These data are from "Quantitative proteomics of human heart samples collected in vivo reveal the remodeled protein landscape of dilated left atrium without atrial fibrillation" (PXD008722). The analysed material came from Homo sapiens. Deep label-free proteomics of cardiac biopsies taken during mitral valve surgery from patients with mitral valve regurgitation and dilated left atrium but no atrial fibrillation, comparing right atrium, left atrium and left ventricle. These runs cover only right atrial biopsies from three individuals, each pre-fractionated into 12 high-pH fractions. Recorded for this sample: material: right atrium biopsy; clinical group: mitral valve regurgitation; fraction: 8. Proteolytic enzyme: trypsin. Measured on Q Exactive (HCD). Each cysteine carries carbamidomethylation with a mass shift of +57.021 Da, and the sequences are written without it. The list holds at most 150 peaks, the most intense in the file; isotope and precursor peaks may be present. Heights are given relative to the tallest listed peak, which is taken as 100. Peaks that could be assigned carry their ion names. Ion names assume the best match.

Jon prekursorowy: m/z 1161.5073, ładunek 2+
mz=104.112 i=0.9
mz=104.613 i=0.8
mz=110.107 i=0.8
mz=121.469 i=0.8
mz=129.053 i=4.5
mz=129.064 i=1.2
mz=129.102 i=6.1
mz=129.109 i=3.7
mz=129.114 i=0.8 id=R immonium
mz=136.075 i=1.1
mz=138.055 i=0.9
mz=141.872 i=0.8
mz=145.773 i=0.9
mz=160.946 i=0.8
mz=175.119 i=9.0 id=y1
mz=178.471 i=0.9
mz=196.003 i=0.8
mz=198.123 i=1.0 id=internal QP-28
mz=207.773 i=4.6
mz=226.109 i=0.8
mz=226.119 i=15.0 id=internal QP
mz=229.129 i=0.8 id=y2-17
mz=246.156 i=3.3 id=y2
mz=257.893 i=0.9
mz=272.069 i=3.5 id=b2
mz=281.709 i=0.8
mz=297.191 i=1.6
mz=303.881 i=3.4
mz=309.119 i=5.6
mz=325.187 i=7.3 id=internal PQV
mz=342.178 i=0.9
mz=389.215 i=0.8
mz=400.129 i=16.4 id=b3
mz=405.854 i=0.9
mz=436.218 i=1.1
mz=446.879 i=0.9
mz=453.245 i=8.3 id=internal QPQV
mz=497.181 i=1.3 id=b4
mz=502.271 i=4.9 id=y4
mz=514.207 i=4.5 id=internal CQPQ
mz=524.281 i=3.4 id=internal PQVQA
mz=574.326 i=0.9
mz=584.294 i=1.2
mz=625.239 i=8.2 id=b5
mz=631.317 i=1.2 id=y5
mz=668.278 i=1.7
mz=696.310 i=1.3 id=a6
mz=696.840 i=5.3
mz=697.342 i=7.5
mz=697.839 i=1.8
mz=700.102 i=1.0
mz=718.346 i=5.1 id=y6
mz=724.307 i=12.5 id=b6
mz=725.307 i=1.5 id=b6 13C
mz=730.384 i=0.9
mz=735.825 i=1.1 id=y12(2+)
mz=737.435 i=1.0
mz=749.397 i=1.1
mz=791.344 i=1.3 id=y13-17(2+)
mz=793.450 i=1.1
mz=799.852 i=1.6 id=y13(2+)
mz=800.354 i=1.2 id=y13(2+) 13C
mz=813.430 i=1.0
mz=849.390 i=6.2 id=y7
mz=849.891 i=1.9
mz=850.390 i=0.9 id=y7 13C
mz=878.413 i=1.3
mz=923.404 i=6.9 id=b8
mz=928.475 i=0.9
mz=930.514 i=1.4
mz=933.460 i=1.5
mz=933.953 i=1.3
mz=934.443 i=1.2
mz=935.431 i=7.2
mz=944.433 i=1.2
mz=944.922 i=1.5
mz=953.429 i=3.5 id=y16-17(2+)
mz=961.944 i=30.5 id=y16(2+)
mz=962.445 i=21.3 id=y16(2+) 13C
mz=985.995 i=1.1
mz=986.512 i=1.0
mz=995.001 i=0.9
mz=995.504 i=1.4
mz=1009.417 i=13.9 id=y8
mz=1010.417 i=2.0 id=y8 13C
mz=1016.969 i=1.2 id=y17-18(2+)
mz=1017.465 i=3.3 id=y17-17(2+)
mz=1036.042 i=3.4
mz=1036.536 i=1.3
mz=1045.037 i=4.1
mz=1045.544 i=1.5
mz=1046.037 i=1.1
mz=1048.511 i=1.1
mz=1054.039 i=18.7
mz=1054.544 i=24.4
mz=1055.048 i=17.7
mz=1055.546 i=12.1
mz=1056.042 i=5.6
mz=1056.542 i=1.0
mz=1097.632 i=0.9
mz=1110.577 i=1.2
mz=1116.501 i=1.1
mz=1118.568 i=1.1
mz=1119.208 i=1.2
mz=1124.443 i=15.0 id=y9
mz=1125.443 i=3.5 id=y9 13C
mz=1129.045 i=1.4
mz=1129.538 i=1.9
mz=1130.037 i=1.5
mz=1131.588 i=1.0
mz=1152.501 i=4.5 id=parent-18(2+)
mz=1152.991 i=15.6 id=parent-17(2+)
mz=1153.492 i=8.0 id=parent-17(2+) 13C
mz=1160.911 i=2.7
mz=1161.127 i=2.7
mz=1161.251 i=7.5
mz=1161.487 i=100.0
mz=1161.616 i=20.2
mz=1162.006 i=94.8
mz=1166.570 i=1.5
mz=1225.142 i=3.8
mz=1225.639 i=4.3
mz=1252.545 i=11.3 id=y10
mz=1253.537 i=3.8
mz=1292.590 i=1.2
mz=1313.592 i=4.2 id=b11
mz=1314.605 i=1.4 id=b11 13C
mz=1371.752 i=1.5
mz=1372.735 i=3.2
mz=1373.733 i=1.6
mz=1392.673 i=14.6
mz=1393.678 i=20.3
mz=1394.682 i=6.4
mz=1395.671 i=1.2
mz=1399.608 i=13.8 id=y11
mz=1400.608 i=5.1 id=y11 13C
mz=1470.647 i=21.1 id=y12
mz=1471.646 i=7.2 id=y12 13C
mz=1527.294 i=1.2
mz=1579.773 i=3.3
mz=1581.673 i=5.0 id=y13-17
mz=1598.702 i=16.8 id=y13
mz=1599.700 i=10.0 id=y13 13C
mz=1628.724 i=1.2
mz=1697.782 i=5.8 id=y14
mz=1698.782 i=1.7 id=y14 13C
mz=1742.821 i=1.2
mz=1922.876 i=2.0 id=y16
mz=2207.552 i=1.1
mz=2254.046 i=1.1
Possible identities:
1) [Gln->pyro-Glu]-QCQPQVQAFKDCMSEQQAR: 99%
Calculated mass: 2320.9987 Da; Precursor error: +0.6 ppm; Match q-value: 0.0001; Precursor neutral mass: 2321.000 Da; Stretches of unproven order: Q1-C2